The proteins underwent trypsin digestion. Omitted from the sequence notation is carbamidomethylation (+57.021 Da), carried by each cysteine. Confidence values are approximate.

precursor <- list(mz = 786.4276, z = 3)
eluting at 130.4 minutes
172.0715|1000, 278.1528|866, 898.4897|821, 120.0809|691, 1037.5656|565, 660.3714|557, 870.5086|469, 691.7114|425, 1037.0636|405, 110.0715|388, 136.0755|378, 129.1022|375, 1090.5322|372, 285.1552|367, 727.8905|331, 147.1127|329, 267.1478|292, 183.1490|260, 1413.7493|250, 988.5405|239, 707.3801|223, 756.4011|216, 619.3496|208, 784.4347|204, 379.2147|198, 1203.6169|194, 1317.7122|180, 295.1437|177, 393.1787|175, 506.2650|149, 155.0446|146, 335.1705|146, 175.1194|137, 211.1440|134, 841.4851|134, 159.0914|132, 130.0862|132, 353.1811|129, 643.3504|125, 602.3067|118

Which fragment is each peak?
{"y1 +K": 147.1127, "y2 +M": 278.1528, "y3 +D": 393.1787, "y4 +I": 506.2650, "y5 +L": 619.3496, "y6 +H": 756.4011, "y9 +GNY": 1090.5322, "y10 +I": 1203.6169, "y10++": 602.3067, "y12 +PI": 1413.7493, "y12++": 707.3801, "y18++": 988.5405, "y19++ +P": 1037.0636, "y19+++": 691.7114, "b2 +GN": 172.0715, "b3 +L": 285.1552, "y1-H2O": 129.1022, "y1-NH3": 130.0862, "b2-NH3": 155.0446, "b3-H2O": 267.1478, "int(LP-CO)": 183.1490, "int(LP)": 211.1440, "int(PGPT)": 353.1811, "Imm-H": 110.0715, "Imm-Y": 136.0755, "y19++ iso1": 1037.5656}

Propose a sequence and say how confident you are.
GNLPPGPTPLPIIGNYHLIDMK
ID confidence: 99%